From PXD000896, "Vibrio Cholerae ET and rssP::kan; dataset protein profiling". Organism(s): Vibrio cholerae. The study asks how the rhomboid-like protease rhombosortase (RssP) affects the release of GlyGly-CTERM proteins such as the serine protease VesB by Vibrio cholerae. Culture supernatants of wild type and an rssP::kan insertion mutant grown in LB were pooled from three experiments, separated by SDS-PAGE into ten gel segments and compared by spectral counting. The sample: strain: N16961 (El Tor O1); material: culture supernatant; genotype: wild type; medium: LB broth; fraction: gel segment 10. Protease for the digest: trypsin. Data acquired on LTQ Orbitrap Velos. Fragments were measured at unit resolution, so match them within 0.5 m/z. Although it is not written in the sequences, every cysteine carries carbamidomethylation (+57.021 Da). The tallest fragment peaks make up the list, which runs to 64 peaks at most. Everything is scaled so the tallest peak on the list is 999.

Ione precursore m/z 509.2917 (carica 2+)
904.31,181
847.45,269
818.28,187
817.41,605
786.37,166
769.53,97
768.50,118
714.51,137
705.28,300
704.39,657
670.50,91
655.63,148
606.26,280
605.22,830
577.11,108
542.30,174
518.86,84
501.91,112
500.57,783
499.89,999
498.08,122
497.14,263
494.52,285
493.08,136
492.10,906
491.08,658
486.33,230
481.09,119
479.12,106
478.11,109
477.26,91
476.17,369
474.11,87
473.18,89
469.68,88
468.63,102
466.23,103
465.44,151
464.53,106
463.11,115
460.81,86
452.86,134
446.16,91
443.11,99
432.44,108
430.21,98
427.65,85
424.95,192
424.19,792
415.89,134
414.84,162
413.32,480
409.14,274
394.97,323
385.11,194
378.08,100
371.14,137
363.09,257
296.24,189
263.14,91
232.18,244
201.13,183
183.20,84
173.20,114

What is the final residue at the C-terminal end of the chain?
R (arginine).

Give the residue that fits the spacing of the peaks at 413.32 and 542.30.
The interval measures 128.98 and matches glutamate (E), residue mass 129.04.

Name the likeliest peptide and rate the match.
ISIVEIMGR [99%]

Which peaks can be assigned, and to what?
232.18: y2 +GR; 363.09: y3 +M; 476.17: y4 +I; 605.22: y5 +E; 704.39: y6 +V; 817.41: y7 +I; 904.31: y8 +S; 452.86: y8++; 201.13: b2 +IS; 413.32: b4 +IV; 542.30: b5 +E; 786.37: b7 +IM; 183.20: b2-H2O; 296.24: b3-H2O; 768.50: b7-H2O; 173.20: a2; 499.89: prec-H2O++; 477.26: y4 13C; 606.26: y5 13C; 705.28: y6 13C; 818.28: y7 13C

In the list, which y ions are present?
y2, y3, y4, y5, y6, y7 and y8.